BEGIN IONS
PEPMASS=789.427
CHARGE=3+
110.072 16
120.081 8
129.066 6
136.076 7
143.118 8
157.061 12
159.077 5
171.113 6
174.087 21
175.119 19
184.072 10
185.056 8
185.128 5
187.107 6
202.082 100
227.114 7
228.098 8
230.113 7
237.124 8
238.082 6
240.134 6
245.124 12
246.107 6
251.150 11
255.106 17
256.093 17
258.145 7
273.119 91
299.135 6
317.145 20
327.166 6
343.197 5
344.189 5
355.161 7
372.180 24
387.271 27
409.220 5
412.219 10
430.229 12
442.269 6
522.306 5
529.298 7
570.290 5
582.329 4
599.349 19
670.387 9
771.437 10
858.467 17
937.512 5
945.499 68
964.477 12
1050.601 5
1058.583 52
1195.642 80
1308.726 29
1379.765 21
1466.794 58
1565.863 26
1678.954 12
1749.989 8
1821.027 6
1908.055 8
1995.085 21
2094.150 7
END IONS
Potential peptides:
#1 NSAVSSAALVSALHLSSTAPDLVR 99%
Formula: C101H172N30O35
Theoretical neutral mass: 2365.2601 Da
Protein's organism: Spodoptera frugiperda
Assignments:
  110.072 immonium H
  143.118 AV-CO internal
  159.077 SA internal
  171.113 AV internal
  174.087 a2
  175.119 y1
  184.072 b2-H2O
  185.056 b2-NH3
  185.128 AL internal
  187.107 VS internal
  202.082 b2
  228.098 SSA-H2O internal
  230.113 SAA internal
  240.134 SAV-H2O internal
  245.124 a3
  246.107 SSA internal
  251.150 LH internal
  255.106 b3-H2O
  256.093 b3-NH3
  258.145 SAV internal
  273.119 b3
  317.145 SSAA internal
  343.197 SAAL internal
  355.161 b4-NH3
  387.271 y3
  409.220 SALH internal
  582.329 y5-NH3
  599.349 y5
  670.387 y6
  771.437 y7
  858.467 y8
  945.499 y9
  1058.583 y10
  1195.642 y11
  1308.726 y12
  1379.765 y13
  1466.794 y14
  1565.863 y15
  1678.954 y16
  1749.989 y17
  1821.027 y18
  1908.055 y19
  1995.085 y20
  2094.150 y21

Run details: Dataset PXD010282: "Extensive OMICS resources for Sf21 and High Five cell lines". The study's record names Spodoptera frugiperda and Trichoplusia ni. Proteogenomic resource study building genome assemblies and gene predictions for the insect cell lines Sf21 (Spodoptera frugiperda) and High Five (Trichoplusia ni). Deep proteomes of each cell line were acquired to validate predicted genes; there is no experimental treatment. Experimental condition: strain: Sf21; material: cells; extract: tryptic peptides, high pH reversed-phase prefractionated; method: MaxQuant Andromeda peak list, HCD FTMS. Peptides were produced with trypsin as the protease. These are deconvoluted peaks, so an ion of higher charge, the precursor included, can appear at its 1+ m/z.